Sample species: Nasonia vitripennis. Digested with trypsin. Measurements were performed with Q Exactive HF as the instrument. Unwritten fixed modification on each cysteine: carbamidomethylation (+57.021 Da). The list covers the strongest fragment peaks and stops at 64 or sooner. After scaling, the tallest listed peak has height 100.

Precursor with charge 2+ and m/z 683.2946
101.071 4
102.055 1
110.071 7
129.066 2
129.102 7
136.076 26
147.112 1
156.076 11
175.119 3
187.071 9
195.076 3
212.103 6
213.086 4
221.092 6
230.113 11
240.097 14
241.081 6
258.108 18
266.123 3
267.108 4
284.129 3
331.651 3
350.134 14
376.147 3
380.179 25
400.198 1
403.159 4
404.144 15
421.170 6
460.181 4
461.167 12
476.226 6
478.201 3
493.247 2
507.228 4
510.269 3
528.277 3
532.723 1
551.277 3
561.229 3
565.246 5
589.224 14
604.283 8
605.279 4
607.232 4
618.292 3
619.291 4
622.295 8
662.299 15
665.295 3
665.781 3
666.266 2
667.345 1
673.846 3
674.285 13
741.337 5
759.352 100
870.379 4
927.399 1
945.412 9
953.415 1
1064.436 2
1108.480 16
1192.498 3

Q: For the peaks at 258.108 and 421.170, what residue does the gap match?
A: The distance between the peaks is 163.062, which fits the residue mass of tyrosine (Y), 163.063.

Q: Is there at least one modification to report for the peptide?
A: None.

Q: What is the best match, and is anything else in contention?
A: QEYGEPPSGHQH (0.99)

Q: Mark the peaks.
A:
  101.071 a1
  102.055 imm(E)
  110.071 imm(H)
  136.076 imm(Y)
  156.076 y1
  187.071 internal GE
  221.092 internal YG
  230.113 a2
  240.097 b2-H2O
  241.081 b2-NH3
  258.108 b2
  266.123 y2-H2O
  267.108 y2-NH3
  331.651 y6(2+)
  350.134 internal EYG
  380.179 y7(2+)
  403.159 b3-H2O
  404.144 b3-NH3
  421.170 b3
  460.181 b4-H2O
  461.167 b4-NH3
  476.226 internal PPSGH
  507.228 internal PSGHQ
  532.723 b10-H2O(2+)
  565.246 y5
  589.224 b5-H2O
  604.283 internal PPSGHQ
  607.232 b5
  662.299 y6
  674.285 parent-H2O(2+)
  741.337 y7-H2O
  759.352 y7
  1064.436 b10-H2O
  1108.480 y10
  1192.498 b11-H2O

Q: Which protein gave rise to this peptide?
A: NADH dehydrogenase [ubiquinone] 1 beta subcomplex subunit 9 (100113746, A0A7M6UVS2), residues 132 to 143.

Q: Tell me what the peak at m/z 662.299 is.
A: m/z 662.299, ion y6, the last 6 residues (PSGHQH), charge 1+.

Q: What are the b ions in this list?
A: b2, b3 and b5.